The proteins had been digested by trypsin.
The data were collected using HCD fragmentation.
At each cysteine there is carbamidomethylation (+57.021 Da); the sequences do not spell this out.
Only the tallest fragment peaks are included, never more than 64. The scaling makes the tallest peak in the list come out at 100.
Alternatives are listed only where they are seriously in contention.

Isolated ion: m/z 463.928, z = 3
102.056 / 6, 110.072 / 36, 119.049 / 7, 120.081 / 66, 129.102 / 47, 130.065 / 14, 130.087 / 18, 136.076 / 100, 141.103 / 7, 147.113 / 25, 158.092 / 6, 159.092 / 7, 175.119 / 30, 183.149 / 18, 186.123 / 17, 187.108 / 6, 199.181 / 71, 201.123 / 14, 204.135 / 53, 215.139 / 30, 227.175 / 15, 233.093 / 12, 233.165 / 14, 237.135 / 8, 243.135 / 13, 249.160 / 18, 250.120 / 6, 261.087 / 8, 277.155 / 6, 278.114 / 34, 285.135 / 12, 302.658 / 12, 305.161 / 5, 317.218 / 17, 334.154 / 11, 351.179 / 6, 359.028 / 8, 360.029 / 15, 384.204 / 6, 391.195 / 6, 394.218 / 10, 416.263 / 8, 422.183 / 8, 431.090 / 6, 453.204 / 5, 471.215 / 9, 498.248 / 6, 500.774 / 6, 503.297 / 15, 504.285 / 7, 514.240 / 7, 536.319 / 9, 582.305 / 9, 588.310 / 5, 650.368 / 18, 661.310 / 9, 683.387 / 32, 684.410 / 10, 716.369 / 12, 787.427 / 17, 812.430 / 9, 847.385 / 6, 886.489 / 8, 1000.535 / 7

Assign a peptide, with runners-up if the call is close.
LLYNVHFWIGK (prob. 0.99)

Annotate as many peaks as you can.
[(110.072, "immonium H"), (120.081, "immonium F"), (129.102, "y1-H2O"), (130.087, "y1-NH3"), (136.076, "immonium Y"), (147.113, "y1"), (159.092, "immonium W"), (186.123, "y2-H2O"), (187.108, "y2-NH3"), (199.181, "a2"), (204.135, "y2"), (227.175, "b2"), (237.135, "internal VH"), (249.160, "internal LY-CO"), (250.120, "internal YN-CO"), (277.155, "internal LY"), (278.114, "internal YN"), (285.135, "internal HF"), (317.218, "y3"), (334.154, "internal FW"), (351.179, "internal NVH"), (384.204, "internal VHF"), (394.218, "y6²⁺"), (471.215, "internal HFW"), (498.248, "internal NVHF"), (500.774, "y8²⁺"), (503.297, "y4"), (504.285, "b4"), (514.240, "internal YNVH"), (582.305, "y9²⁺"), (650.368, "y5"), (787.427, "y6"), (886.489, "y7"), (1000.535, "y8")]

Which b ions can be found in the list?
b2 and b4.

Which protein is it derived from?
Actin modulator protein (EmuJ_000882500, A0A068Y8T5), residues 133 to 143 (not unique: other genes encoding it, 1).

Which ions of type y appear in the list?
y1, y2, y3, y4, y5, y6, y7, y8 and y9.